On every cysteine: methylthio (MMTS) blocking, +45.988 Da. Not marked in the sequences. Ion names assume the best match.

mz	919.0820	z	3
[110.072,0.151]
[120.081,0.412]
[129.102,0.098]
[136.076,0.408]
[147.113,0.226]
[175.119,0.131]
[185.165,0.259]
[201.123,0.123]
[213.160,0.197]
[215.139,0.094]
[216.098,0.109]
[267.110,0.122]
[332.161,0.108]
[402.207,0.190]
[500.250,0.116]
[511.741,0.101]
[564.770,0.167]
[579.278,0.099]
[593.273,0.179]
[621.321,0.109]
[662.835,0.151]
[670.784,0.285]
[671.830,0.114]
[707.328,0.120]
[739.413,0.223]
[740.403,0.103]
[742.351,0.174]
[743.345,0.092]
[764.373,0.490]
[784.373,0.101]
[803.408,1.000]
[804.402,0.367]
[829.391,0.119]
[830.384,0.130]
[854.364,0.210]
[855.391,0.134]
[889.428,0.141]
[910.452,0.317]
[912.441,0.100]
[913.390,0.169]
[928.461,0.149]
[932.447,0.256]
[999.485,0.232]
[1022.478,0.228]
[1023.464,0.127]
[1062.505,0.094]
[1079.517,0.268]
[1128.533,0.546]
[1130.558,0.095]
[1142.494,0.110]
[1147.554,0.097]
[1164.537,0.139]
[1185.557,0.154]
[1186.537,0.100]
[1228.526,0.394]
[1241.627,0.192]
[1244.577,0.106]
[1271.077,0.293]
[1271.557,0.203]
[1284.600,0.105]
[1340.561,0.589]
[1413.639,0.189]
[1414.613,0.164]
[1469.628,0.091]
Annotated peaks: {"y1": 147.113, "y7": 803.408, "y7++": 402.207, "y8": 932.447, "y9": 1079.517, "y10": 1228.526, "b6": 742.351, "b7": 829.391, "b8": 928.461, "b9": 999.485, "b9++": 500.250, "b10": 1128.533, "b10++": 564.770, "b11": 1241.627, "b11++": 621.321, "b12++": 671.830, "b14++": 764.373, "y1-H2O": 129.102, "y7-CH4SO": 739.413, "y9-NH3": 1062.505, "b8-H2O": 910.452, "b12-H2O++": 662.835, "LS internal": 201.123, "IT internal": 215.139, "TN internal": 216.098, "HE internal": 267.110, "immonium H": 110.072, "immonium F": 120.081, "immonium Y": 136.076}
Proposed peptide: AYHEQLSVAEITNACFEPANQM(+15.99)VK, probability 90%
Mods: oxidation on M22
Monoisotopic mass: 2754.2452 Da
Mass error: -7.6 ppm
Measured neutral mass: 2754.224 Da

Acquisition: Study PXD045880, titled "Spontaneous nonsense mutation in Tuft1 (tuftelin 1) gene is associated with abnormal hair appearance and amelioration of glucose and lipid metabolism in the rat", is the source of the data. Species of origin: Rattus norvegicus. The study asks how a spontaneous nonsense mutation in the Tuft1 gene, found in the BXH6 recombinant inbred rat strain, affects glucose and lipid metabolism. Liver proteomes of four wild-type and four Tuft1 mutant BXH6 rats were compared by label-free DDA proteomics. Recorded for this sample: strain: BXH6 recombinant inbred; material: liver; genotype: Tuft1 nonsense mutant. Enzymatic digestion was performed using trypsin. The instrument in this experiment was Orbitrap Exploris 480; ions were fragmented by HCD.